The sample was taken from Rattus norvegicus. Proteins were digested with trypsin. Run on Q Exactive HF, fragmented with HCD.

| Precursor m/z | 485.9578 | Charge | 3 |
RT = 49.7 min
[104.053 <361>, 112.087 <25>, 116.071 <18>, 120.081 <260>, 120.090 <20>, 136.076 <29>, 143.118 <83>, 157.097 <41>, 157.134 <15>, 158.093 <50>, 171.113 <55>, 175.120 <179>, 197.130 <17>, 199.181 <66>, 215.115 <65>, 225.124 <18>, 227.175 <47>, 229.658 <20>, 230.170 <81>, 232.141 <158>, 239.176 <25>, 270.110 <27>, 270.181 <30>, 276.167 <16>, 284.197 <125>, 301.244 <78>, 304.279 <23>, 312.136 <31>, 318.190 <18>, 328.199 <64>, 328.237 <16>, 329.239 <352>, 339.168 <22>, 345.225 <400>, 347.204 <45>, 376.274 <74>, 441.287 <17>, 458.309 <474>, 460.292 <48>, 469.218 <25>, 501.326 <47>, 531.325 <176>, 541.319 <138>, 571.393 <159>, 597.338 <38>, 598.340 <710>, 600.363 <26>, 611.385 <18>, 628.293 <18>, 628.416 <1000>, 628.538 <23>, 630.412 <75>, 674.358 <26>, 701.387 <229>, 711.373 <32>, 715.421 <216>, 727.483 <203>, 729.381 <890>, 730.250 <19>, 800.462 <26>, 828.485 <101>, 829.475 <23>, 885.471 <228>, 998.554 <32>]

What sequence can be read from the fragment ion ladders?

Neutral precursor mass: 1454.852 Da, from m/z 485.9578 at charge 3+.

y series (read from the C-terminus; start 19.018, water plus a proton):
y1 175.120: +156.102 = R
y2 232.141: +57.021 = G
y3 345.225: +113.084 = L/I
y4 458.309: +113.084 = L/I
y5 571.393: +113.084 = L/I
y6 628.416: +57.023 = G
y7 727.483: +99.067 = V
From the last y ion to the intact peptide (MH+): 728.38 = a gap that this step does not resolve

b ladder as read from the N-terminus, with a proton (1.007) as the base:
b1 329.239: +328.232 = V with the terminal +229.16
b3 541.319: +212.080 = a gap, perhaps D + P
b4 598.340: +57.021 = G
b5 729.381: +131.041 = M
b 885.471: +156.090 = a gap, perhaps R, or G + V
b 998.554: +113.083 = L/I

These steps get as far as (+229.16)-V<gap 212.080>GMVGLLLGR, leaving the gaps open. Read L as L or I.

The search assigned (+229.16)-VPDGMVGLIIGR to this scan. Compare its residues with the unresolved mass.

PD accounts for the 212.080 gap (calc. 212.080).
Total: 1454.848 Da calculated, 1454.852 Da from the precursor.

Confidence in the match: very high, 99%
Fragment annotation:
628.416  y6
729.381  b5
598.340  b4
458.309  y4
345.225  y3
104.053  Imm-M
329.239  b1
701.387  a5
885.471  b7
727.483  y7
175.120  y1
571.393  y5
232.141  y2
541.319  b3
284.197  int GLI
143.118  int GL-CO
230.170  tag ion
301.244  a1
199.181  int LI-CO
215.115  y2-NH3
328.199  y3-NH3
171.113  int GL
158.093  y1-NH3
227.175  int LI
157.097  int VG
711.373  b5-H2O
998.554  b8
270.181  int VGL
270.110  int PDG
112.087  Imm-R-NH3
229.658  y4^2
611.385  y6-NH3
441.287  y4-NH3
Apparently also in the isolation window: (+229.16)-TLGVDLVALATR/3 at m/z 486.64, with y2 276.167, y3 347.204, y4 460.292, b3 501.326, y5 531.325, b5 715.421